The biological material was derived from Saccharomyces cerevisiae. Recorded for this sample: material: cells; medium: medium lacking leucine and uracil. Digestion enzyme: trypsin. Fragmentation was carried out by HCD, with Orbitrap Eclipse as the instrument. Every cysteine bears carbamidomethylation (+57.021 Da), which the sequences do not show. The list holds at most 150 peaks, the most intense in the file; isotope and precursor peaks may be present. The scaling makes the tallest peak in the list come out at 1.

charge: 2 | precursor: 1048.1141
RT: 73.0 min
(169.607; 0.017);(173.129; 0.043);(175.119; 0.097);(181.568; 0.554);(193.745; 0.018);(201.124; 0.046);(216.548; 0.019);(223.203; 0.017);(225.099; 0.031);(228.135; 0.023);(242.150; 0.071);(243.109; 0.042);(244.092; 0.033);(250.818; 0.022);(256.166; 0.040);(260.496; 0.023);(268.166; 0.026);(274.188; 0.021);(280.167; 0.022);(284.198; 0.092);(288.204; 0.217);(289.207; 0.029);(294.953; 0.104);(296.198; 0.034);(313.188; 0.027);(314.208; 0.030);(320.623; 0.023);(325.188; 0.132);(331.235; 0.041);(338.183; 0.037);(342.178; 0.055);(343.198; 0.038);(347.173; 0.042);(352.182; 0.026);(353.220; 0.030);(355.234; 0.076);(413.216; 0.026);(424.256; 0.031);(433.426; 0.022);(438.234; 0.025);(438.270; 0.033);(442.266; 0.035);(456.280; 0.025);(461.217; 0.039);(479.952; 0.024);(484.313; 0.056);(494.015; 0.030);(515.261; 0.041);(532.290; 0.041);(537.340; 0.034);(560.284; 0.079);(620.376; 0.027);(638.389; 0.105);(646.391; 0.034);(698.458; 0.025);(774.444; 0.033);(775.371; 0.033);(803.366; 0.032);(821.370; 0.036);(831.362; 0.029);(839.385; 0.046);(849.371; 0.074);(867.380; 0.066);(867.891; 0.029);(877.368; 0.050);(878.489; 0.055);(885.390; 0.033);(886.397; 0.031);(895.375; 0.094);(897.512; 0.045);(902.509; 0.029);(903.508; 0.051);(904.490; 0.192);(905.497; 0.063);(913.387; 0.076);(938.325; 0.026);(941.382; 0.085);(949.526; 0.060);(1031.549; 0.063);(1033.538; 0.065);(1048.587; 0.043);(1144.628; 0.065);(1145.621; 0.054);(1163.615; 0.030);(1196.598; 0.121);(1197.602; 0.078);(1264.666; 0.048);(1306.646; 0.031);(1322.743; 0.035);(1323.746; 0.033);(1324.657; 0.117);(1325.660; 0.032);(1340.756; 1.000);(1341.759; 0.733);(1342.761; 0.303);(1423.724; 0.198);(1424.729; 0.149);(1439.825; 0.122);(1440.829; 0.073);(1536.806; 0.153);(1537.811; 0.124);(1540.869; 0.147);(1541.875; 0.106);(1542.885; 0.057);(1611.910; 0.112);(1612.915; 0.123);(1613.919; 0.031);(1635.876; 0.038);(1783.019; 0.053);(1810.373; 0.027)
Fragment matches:
175.119  y1 +R
646.391  y6
774.444  y7 +Q
902.509  y8 +Q
1031.549  y9 +E
1144.628  y10 +L
1340.756  y12 +PV
1439.825  y13 +V
1540.869  y14 +T
1611.910  y15 +A
201.124  b2 +SI
314.208  b3 +I
484.313  b4 +K[Acetyl]
1322.743  y12-H2O
296.198  b3-H2O
537.340  b5-H2O
638.389  b6-H2O
173.129  a2
325.188  int. K[Acetyl]AT-H2O
343.198  int. K[Acetyl]AT
355.234  int. IK[Acetyl]A
442.266  int. K[Acetyl]ATV
456.280  int. IK[Acetyl]AT
1323.746  y12-H2O iso1
1341.759  y12 iso1
1342.761  y12 iso2
1440.829  y13 iso1
1541.875  y14 iso1
1542.885  y14 iso2
1612.915  y15 iso1
1613.919  y15 iso2
Top candidate: SIIK[Acetyl]ATVPVLEQQGTVITR
Estimated confidence: 99%
Modifications: acetylation on K4 | Formula: C93H163N25O29 | Matched intensity: 45% | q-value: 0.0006 | Source protein: Flavohemoprotein (YHB1, P39676) | Position in protein: 8-26
Probable co-eluting peptide: FAQNVIVQYEPYQIDIR (2+), giving y2 288.204, b3 347.173, b4 461.217, b5 560.284, y7 904.490, y8 1033.538, y9 1196.598, y10 1324.657, y11 1423.724, y12 1536.806, y13 1635.876